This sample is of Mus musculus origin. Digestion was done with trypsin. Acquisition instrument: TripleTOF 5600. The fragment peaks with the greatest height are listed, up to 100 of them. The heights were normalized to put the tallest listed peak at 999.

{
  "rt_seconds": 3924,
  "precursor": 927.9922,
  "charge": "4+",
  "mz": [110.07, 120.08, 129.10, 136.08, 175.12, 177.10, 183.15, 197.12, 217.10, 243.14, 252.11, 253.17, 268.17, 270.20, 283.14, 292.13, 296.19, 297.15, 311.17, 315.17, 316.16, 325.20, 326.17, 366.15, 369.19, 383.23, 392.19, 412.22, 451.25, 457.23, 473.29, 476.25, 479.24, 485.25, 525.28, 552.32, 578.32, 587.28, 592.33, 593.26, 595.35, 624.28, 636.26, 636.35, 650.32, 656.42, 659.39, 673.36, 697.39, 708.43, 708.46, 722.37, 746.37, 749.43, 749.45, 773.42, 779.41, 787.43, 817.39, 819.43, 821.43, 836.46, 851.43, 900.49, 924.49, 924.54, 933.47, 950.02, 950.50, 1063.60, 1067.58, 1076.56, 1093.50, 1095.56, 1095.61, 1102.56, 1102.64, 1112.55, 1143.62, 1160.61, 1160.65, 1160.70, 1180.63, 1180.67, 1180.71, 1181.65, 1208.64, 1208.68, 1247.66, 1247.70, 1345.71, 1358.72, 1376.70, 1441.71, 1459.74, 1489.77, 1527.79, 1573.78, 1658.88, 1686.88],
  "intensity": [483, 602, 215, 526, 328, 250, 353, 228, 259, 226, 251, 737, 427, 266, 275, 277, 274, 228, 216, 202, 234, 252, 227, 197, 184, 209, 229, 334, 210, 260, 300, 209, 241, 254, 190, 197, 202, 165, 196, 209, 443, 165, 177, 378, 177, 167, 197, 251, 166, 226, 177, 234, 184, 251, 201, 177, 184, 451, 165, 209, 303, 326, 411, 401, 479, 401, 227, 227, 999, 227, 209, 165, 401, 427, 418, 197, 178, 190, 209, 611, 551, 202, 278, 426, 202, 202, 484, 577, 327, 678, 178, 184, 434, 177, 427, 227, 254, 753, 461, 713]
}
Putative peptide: LRPEVITDGNLHNNILVSSM[Oxidation]LESPINSLYQAVR, probability 0.99
Elemental formula: C161H266N46O52S
Mass error: +2.5 ppm
Explained intensity: 49%
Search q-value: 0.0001
Protein match: Cytoplasmic dynein 2 heavy chain 1 (Dync2h1, Q45VK7)
Residues: 81-113
Precursor neutral mass: 3707.940 Da
Stretches of unproven order: L1-R2, P3-V5, T7-D8, G9-N10, S18-M20, Q30-V32
Assigned peaks:
m/z 175.12: y1
m/z 473.29: y4
m/z 636.35: y5
m/z 749.43: y6
m/z 836.46: y7
m/z 950.50: y8
m/z 1063.60: y9
m/z 1160.65: y10
m/z 1247.66: y11
m/z 1376.70: y12
m/z 1489.77: y13
m/z 270.20: b2
m/z 595.35: b5
m/z 708.43: b6
m/z 924.49: b8
m/z 1095.56: b10
m/z 1208.68: b11
m/z 1345.71: b12
m/z 673.36: b12²⁺
m/z 1459.74: b13
m/z 1573.78: b14
m/z 525.28: b14³⁺
m/z 1686.88: b15
m/z 900.49: b16²⁺
m/z 950.02: b17²⁺
m/z 821.43: b22³⁺
m/z 819.43: y7-NH3
m/z 933.47: y8-NH3
m/z 1143.62: y10-NH3
m/z 1358.72: y12-H2O
m/z 1441.71: y26-H2O²⁺
m/z 253.17: b2-NH3
m/z 578.32: b5-NH3
m/z 1067.58: a10
m/z 1658.88: a15
m/z 252.11: HN internal
m/z 326.17: PEV internal
m/z 412.22: SPIN internal
m/z 476.25: LYQA internal
m/z 110.07: imm H
m/z 136.08: imm Y